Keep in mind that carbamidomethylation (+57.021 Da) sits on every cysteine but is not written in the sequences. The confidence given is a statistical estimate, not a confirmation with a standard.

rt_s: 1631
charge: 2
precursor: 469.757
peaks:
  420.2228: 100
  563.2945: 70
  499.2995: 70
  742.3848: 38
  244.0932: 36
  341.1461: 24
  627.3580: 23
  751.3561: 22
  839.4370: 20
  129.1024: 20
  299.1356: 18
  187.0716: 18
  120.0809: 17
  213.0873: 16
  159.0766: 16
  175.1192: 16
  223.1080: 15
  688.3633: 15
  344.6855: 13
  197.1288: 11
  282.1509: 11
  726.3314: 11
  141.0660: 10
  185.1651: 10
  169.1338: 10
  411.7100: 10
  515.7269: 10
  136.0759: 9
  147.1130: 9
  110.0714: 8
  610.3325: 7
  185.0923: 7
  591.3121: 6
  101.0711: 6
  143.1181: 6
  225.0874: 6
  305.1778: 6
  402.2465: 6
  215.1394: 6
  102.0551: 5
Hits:
* VPDQPGGLR 99%
Molecular formula: C40H67N13O13 | Taxon: Cricetulus griseus | Precursor neutral mass: 937.499 Da | Residues the ladder does not order: G6-L8
Labelled peaks:
Q immonium	101.0711
a2	169.1338
y1	175.1192
internal PD-28	185.0923
b2	197.1288
internal PD	213.0873
internal DQ	244.0932
internal PDQ	341.1461
y4	402.2465
y8-17(2+)	411.7100
y8(2+)	420.2228
y5	499.2995
y6-17	610.3325
y6	627.3580
y7	742.3848
y8	839.4370

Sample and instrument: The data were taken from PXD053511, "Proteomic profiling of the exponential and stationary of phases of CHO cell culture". The sample was obtained from Cricetulus griseus. Sample details: strain: CHO-K1GS (non-antibody producing); material: cell pellet; medium: CD FortiCHO with 4 mM L-glutamine; treatment: cycloheximide before harvest; dose: 100 µg/ml for 5 min; time: 96 h (exponential phase). Enzyme used for proteolysis: trypsin. The fragmentation method was HCD, and the measurements were made on Orbitrap Eclipse.